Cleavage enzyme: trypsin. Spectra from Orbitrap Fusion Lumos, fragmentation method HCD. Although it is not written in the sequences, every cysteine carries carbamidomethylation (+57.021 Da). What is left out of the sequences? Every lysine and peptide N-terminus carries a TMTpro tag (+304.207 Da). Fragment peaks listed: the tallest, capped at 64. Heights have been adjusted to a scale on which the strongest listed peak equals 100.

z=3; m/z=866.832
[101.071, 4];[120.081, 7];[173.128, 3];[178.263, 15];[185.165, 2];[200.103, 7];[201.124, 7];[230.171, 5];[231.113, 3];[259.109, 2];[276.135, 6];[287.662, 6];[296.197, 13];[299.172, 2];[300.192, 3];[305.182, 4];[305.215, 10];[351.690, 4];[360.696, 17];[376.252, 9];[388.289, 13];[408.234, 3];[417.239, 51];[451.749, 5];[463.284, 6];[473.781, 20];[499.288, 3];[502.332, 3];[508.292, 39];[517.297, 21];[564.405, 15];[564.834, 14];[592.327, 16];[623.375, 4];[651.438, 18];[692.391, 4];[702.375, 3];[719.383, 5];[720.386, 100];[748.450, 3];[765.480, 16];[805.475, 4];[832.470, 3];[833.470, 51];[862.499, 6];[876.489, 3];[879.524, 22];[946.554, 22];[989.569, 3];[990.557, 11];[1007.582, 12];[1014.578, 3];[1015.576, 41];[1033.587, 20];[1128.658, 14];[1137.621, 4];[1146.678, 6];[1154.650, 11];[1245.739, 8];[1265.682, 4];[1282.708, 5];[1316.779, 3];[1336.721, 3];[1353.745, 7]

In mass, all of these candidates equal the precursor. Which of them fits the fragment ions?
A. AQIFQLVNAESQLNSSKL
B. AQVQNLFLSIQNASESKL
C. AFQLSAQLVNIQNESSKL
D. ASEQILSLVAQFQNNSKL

D
Number of matched b and y ions: 3 for A, 3 for B, 4 for C and 18 for D.

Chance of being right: 99%
Assigned peaks: imm(Q) (101.071); imm(F) (120.081); LS-CO internal (173.128); AQ internal (200.103); LS internal (201.124); QF internal (276.135); VAQ internal (299.172); SLV internal (300.192); whole tag (305.215); b1 (376.252); b2 (463.284); y2 (564.405); b3 (592.327); y3 (651.438); a4 (692.391); b4-H2O (702.375); b4 (720.386); y4-NH3 (748.450); y4 (765.480); a5 (805.475); b5 (833.470); y5-NH3 (862.499); y5 (879.524); b6 (946.554); y6-H2O (989.569); y6-NH3 (990.557); y6 (1007.582); b7-H2O (1015.576); b7 (1033.587); b8-H2O (1128.658); y7-NH3 (1137.621); b8 (1146.678); y7 (1154.650); b9 (1245.739); y8-NH3 (1265.682); y8 (1282.708); b10 (1316.779); y9-NH3 (1336.721); y9 (1353.745)